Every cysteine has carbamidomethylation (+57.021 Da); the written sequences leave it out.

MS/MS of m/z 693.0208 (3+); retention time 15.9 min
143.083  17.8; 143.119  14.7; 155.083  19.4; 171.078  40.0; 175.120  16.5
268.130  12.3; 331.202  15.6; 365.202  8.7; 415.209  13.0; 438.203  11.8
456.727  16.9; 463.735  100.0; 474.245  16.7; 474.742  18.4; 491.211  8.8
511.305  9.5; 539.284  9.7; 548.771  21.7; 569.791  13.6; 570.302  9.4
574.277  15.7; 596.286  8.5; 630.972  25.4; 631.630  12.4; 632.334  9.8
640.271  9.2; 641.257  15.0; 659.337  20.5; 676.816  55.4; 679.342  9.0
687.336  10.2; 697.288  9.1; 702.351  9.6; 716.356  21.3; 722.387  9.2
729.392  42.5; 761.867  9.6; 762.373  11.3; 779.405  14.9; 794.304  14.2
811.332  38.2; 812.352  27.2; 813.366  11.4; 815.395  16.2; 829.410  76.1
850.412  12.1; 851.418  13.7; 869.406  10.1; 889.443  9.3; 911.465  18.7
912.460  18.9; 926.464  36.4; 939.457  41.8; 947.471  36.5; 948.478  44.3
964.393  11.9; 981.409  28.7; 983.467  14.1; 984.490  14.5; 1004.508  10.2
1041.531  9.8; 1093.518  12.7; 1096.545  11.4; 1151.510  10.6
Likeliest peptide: TEEARPSPAPGPGTPTGTPTR (probable)
Modifications: none | Calculated mass: 2076.0236 Da | Error: +8.2 ppm | Matched intensity: 17% | Cleavages seen: 7 of 20 | Protein's organism: Homo sapiens | Measured neutral mass: 2076.041 Da | Order taken from the database: E2-A9, P12-T14, T16-T20
Identified fragments: y1 = 175.120; y6 = 632.334; y7 = 729.392; y7 2+ = 365.202; y11 = 1041.531; y12 2+ = 569.791; y20 3+ = 659.337; b9 = 939.457; b11 = 1093.518; b8-H2O = 850.412; a9 = 911.465; parent-NH3 3+ = 687.336

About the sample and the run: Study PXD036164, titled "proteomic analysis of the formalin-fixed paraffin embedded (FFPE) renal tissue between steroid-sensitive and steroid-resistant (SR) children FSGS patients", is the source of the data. Sampled organism(s): Homo sapiens. Conditions of this sample: material: kidney biopsy, formalin-fixed paraffin-embedded; clinical group: focal segmental glomerulosclerosis (children). Digestion enzyme: trypsin. The fragmentation method was HCD, and the measurements were made on Q Exactive HF.